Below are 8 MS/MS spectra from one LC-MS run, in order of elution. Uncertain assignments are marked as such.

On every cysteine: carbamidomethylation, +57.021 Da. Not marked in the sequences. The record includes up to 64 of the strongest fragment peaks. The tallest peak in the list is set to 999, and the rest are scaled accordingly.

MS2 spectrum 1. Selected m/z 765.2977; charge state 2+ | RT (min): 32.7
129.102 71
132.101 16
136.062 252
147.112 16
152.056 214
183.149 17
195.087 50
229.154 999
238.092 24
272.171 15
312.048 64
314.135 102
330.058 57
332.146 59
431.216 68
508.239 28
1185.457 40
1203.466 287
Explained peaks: 132.101 is y1; 195.087 is b2; 229.154 is y2; 314.135 is b3-H2O; 332.146 is b3; 431.216 is b4; 1203.466 is b11-H3PO4
Peptide call: GHHVTDS[+79.9663]ENDEPL - 0.60 / GHHVT[+79.9663]DSENDEPL - 0.25
Protein match: Protein IWS1 homolog (IWS1, Q96ST2)
Precursor neutral mass: 1528.581 Da

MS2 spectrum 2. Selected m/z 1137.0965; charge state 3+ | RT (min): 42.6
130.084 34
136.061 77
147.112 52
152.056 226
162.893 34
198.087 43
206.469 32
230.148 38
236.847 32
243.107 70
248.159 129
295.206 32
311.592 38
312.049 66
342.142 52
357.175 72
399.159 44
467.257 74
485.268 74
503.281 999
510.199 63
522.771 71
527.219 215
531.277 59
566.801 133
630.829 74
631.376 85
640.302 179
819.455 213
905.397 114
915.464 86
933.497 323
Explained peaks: 130.084 is y1-NH3; 147.112 is y1; 198.087 is b3-H2O; 230.148 is y2-H2O; 243.107 is int QN; 248.159 is y2; 342.142 is b5-H3PO4; 357.175 is int LQD; 399.159 is b6-H3PO4; 467.257 is y9++; 485.268 is y5-H2O; 503.281 is y5; 522.771 is y10-NH3++; 527.219 is b7-H3PO4; 531.277 is y10++; 566.801 is y11++; 630.829 is y13++; 631.376 is y6; 640.302 is b8-H3PO4; 819.455 is y8; 933.497 is y9
Peptide call: GTGS[+79.9663]GGQLQDLDCSS[+79.9663]S[+79.9663]DDEGAAQNSTKPSATK - 0.15 / GTGS[+79.9663]GGQLQDLDCS[+79.9663]SS[+79.9663]DDEGAAQNSTKPSATK - 0.15 / GTGS[+79.9663]GGQLQDLDCS[+79.9663]S[+79.9663]SDDEGAAQNSTKPSATK - 0.15 / GT[+79.9663]GSGGQLQDLDCSS[+79.9663]S[+79.9663]DDEGAAQNSTKPSATK - 0.15
Precursor neutral mass: 3408.268 Da

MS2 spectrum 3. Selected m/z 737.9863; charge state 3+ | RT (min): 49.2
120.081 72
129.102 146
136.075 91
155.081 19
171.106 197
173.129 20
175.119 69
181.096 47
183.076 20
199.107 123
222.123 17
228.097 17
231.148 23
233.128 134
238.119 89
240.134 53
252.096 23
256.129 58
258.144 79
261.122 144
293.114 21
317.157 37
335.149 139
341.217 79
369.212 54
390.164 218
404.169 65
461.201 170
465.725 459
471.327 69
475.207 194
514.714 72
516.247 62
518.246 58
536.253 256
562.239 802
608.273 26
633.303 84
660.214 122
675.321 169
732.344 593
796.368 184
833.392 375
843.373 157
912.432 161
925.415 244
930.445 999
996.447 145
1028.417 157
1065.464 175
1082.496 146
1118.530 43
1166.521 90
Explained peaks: 120.081 is Imm-F; 136.075 is Imm-Y; 175.119 is y1; 181.096 is int TP-H2O; 199.107 is int TP; 233.128 is int PY-CO; 238.119 is int PTG-H2O; 240.134 is b2-H2O; 256.129 is int PTG; 258.144 is b2; 261.122 is int PY; 293.114 is int YE; 317.157 is b5++; 335.149 is y2; 369.212 is int PTGI; 390.164 is int PYE; 404.169 is y3-H3PO4; 461.201 is int PYEA; 465.725 is y9-H3PO4++; 475.207 is y4-H3PO4; 514.714 is y9++; 516.247 is y10-H3PO4++; 518.246 is b4-H2O; 536.253 is b4; 562.239 is y5-H3PO4; 633.303 is b5; 660.214 is y5; 675.321 is y6-H3PO4; 732.344 is y7-H3PO4; 796.368 is b6; 833.392 is y8-H3PO4; 925.415 is b7; 930.445 is y9-H3PO4; 996.447 is b8; 1028.417 is y9; 1065.464 is b9-H2O; 1118.530 is y11-H3PO4; 1166.521 is b10-H2O
Peptide call: KEMFPYEASTPTGISAS[+79.9663]CR - 0.98
Calculated mass: 2210.9378 Da
Bonds covered: 10 of 18
Protein match: Lamina-associated polypeptide 2, isoforms beta/gamma (TMPO, P42167)
Precursor neutral mass: 2210.937 Da
Termini: one end was not made by the enzyme
Stretches of unproven order: K1-E2, M3-F4, S9-T10, P11-I14, S15-S17

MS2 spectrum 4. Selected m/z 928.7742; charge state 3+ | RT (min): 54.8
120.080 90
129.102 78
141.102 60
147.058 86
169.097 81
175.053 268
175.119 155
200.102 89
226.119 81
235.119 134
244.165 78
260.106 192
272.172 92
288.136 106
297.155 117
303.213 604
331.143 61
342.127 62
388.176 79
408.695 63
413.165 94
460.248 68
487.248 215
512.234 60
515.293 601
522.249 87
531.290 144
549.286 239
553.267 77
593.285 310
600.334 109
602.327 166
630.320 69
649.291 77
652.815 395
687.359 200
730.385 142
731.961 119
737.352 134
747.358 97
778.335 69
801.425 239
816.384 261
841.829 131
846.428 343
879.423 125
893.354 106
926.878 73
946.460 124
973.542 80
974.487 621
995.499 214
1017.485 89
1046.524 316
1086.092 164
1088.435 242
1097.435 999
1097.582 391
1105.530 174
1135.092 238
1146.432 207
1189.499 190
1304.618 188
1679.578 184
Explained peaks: no assignments
Peptide call: unidentified
Precursor neutral mass: 2783.301 Da

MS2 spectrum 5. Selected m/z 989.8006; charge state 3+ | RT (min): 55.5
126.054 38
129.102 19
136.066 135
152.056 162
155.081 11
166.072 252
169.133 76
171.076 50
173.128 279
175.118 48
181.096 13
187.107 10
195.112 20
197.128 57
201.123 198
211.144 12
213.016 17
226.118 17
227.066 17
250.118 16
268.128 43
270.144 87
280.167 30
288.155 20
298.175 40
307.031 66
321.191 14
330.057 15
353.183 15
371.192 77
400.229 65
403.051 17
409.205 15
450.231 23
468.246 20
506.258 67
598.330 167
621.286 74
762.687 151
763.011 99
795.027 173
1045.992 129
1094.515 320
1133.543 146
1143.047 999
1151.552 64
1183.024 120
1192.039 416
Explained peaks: 169.133 is int PV-CO; 173.128 is a2; 175.118 is y1; 187.107 is int VS; 195.112 is int PP; 197.128 is int PV; 201.123 is b2; 226.118 is int PQ; 270.144 is b3-H2O; 280.167 is int TPV-H2O; 288.155 is b3; 298.175 is int TPV; 371.192 is b4-H2O; 400.229 is y3; 409.205 is int PPVD; 468.246 is b5-H2O; 506.258 is int PPPVD; 598.330 is y5; 621.286 is int PPPVDD; 1045.992 is y19-H3PO4++; 1094.515 is y20-H3PO4++; 1143.047 is y21-H3PO4++; 1183.024 is y21-H2O++; 1192.039 is y21++
Peptide call: TVSTPVPPPVDDTWLQSASSHS[+79.9663]PTPQR - 0.50 / TVSTPVPPPVDDTWLQSASS[+79.9663]HSPTPQR - 0.15 / TVSTPVPPPVDDTWLQSAS[+79.9663]SHSPTPQR - 0.15 / TVSTPVPPPVDDTWLQS[+79.9663]ASSHSPTPQR - 0.10
Protein match: Dynamin-2 (DNM2, P50570)
Precursor neutral mass: 2966.380 Da

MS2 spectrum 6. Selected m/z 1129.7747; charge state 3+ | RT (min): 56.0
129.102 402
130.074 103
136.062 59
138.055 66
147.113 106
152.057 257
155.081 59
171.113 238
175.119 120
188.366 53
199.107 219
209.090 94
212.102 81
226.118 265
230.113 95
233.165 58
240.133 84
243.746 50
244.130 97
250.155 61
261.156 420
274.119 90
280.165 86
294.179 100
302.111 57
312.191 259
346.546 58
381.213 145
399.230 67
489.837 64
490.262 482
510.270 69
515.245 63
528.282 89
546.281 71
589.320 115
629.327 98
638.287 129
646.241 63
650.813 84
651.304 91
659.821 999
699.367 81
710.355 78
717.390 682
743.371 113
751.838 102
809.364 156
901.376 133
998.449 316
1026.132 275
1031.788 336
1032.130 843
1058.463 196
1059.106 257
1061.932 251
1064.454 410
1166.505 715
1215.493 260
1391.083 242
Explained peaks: 129.102 is y1-H2O; 147.113 is y1; 171.113 is a2; 199.107 is b2; 212.102 is int NP; 230.113 is int TQ; 244.130 is y2-NH3; 261.156 is y2; 294.179 is b3-H2O; 312.191 is b3; 381.213 is b4-H2O; 490.262 is y4; 528.282 is b5-H2O; 546.281 is b10-NH3++; 629.327 is b6-H2O; 638.287 is b11++; 650.813 is y12-H2O++; 651.304 is y12-NH3++; 659.821 is y12++; 717.390 is y7; 743.371 is b7-H2O; 751.838 is y14-H3PO4++; 809.364 is y15-H3PO4++
Peptide call: TPLSFTNPLHS[+79.9663]DDS[+79.9663]DS[+79.9663]DERNSDGAVTQNK - 0.30 / TPLSFTNPLHS[+79.9663]DDS[+79.9663]DSDERNS[+79.9663]DGAVTQNK - 0.20 / TPLSFT[+79.9663]NPLHS[+79.9663]DDSDS[+79.9663]DERNSDGAVTQNK - 0.05 / TPLSFT[+79.9663]NPLHSDDS[+79.9663]DS[+79.9663]DERNSDGAVTQNK - 0.05
Precursor neutral mass: 3386.302 Da

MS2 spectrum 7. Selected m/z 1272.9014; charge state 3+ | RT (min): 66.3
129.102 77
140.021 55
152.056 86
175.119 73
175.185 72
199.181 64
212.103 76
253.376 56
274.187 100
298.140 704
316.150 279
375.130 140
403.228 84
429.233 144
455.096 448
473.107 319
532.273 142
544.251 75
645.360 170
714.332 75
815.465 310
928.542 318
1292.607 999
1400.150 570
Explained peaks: 175.119 is y1; 212.103 is int PN; 274.187 is y2; 298.140 is b3-H2O; 316.150 is b3; 403.228 is y3; 429.233 is b4; 532.273 is y4; 645.360 is y5; 714.332 is b7-H2O; 815.465 is y7; 928.542 is y8; 1292.607 is y24-H3PO4++
Peptide call: DSLLDTSSVSEPNVSFVSHCADSNS[+79.9663]GDIAVIEEVR selected as M+1 - 0.35 / DSLLDTSSVSEPNVSFVSHCADS[+79.9663]NSGDIAVIEEVR selected as M+1 - 0.25 / DSLLDTSSVSEPNVSFVS[+79.9663]HCADSNSGDIAVIEEVR selected as M+1 - 0.15 / DSLLDTSSVSEPNVS[+79.9663]FVSHCADSNSGDIAVIEEVR selected as M+1 - 0.10
Protein match: General transcription factor 3C polypeptide 1 (GTF3C1, Q12789)
Precursor neutral mass: 3815.682 Da (M+1 peak)

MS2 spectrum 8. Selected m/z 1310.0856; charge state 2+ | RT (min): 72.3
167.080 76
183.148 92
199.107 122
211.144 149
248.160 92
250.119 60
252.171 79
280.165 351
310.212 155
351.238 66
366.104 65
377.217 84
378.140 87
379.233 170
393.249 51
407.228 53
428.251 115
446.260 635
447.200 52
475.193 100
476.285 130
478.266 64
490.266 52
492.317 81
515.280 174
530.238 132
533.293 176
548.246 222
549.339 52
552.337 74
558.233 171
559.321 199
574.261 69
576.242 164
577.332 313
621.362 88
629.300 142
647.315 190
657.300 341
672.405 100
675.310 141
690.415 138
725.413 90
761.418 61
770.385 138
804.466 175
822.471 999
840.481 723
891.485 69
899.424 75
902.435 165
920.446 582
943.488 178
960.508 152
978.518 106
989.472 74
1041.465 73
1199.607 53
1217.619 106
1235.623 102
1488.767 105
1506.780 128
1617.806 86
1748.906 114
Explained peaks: 183.148 is int PL-CO; 199.107 is b2; 211.144 is int PL; 248.160 is y2; 310.212 is int PLV; 366.104 is b3; 378.140 is int S[+79.9663]PL; 428.251 is y4-H2O; 446.260 is y4; 475.193 is int PS[+79.9663]PL; 478.266 is b5-H3PO4; 515.280 is y5-H3PO4; 548.246 is a5; 552.337 is int PLVLE; 558.233 is b5-H2O; 574.261 is int PS[+79.9663]PLV; 576.242 is b5; 577.332 is b6-H3PO4; 647.315 is a6; 657.300 is b6-H2O; 675.310 is b6; 690.415 is b7-H3PO4; 725.413 is y7-H3PO4; 770.385 is b7-H2O; 822.471 is y8-H3PO4; 899.424 is b8-H2O; 902.435 is y8-H2O; 920.446 is y8; 989.472 is y9-H3PO4
Peptide call: TPS[+79.9663]PLVLEGTIEQSS[+79.9663]PPLS[+79.9663]PTTK - 0.85
Calculated mass: 2618.1571 Da
Bonds covered: 7 of 22
Protein match: Lymphocyte-specific protein 1 (LSP1, P33241)
Precursor neutral mass: 2618.157 Da
Stretches of unproven order: T1-P2, P4-L5, L7-S15, P16-S19, P20-T21, T22-K23

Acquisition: The analysed material came from Homo sapiens. Recorded for this sample: material: cancer cell line. Proteins were subjected to digestion with trypsin. The mass spectrometer used for acquisition was Q Exactive Plus.